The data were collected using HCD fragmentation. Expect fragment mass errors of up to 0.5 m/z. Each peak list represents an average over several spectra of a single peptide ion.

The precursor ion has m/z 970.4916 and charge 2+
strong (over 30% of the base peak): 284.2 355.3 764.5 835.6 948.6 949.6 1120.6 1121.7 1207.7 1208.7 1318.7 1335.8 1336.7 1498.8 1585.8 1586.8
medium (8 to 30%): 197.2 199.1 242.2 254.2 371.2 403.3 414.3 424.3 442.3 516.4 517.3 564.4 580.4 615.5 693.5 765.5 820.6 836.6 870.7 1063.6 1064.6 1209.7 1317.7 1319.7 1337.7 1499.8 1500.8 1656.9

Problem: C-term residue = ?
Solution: R (arginine).

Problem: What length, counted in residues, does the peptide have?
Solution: 18 residues long.

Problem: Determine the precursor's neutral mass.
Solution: 1938.969 Da, calculated as (m/z − 1.00728) × 2.

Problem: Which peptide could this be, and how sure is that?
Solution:
- AVLASYQSGDIAAEFIER, probability 99%

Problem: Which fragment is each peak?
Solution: 284.2 b3+, 355.3 b4+, 414.3 a5+, 424.3 b5-H2O+, 442.3 b5+, 564.4 y4+, 693.5 y5+, 764.5 y6+, 765.5 y6+ isotope, 820.6 b8+, 835.6 y7+, 836.6 y7+ isotope, 948.6 y8+, 949.6 y8+ isotope, 1063.6 y9+, 1064.6 y9+ isotope, 1120.6 y10+, 1121.7 y10+ isotope, 1207.7 y11+, 1208.7 y11+ isotope, 1317.7 y12-H2O+, 1318.7 y12-NH3+, 1319.7 y12-NH3+ isotope, 1335.8 y12+, 1336.7 y12+ isotope, 1498.8 y13+, 1499.8 y13+ isotope, 1585.8 y14+, 1586.8 y14+ isotope, 1656.9 y15+

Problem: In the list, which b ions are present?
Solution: b3, b4, b5 and b8.

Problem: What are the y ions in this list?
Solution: y4, y5, y6, y7, y8, y9, y10, y11, y12, y13, y14 and y15.

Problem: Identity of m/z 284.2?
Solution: m/z 284.2, ion b3+, the first 3 residues (AVL), charge 1+.